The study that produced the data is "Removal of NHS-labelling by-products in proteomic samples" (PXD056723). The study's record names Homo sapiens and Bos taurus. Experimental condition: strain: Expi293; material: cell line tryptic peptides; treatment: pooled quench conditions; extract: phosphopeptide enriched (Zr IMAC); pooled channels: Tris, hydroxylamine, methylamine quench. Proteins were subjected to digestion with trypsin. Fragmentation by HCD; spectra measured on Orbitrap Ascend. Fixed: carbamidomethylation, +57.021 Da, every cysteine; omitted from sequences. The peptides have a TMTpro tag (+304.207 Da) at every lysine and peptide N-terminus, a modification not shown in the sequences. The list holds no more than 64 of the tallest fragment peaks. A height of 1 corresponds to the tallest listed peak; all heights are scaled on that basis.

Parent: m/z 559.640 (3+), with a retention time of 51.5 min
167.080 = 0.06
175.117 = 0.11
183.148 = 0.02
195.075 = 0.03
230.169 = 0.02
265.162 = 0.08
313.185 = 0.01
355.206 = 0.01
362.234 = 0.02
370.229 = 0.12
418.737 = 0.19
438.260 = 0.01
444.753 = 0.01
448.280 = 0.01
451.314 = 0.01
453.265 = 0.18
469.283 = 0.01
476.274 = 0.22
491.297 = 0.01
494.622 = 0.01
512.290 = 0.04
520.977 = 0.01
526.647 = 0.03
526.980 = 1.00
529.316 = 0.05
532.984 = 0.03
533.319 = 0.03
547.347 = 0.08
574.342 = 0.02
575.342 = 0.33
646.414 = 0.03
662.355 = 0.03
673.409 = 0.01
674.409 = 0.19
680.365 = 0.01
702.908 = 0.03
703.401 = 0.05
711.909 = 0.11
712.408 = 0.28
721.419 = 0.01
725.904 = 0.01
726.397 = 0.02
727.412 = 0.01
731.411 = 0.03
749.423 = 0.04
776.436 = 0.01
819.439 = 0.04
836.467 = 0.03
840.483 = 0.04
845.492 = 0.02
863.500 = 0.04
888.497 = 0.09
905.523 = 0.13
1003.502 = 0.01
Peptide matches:
1. GNVVPS[+79.9663]PLPTRR (0.99)
Calculated mass: 1675.9095 Da
Intensity explained: 67%
Bonds covered: 7 of 11
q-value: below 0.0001
Measured neutral mass: 1675.898 Da
Explained peaks: [(175.117, "y1"), (265.162, "y4^2"), (313.185, "int NVV"), (355.206, "int PTR"), (362.234, "b1"), (370.229, "y6^2"), (448.280, "a2"), (453.265, "y8-98^2"), (476.274, "b2"), (512.290, "y4-17"), (526.980, "precursor-98^3"), (529.316, "y4"), (547.347, "a3"), (575.342, "b3"), (646.414, "a4"), (674.409, "b4"), (702.908, "b11-98^2"), (840.483, "b6-98"), (905.523, "y8-98"), (1003.502, "y8")]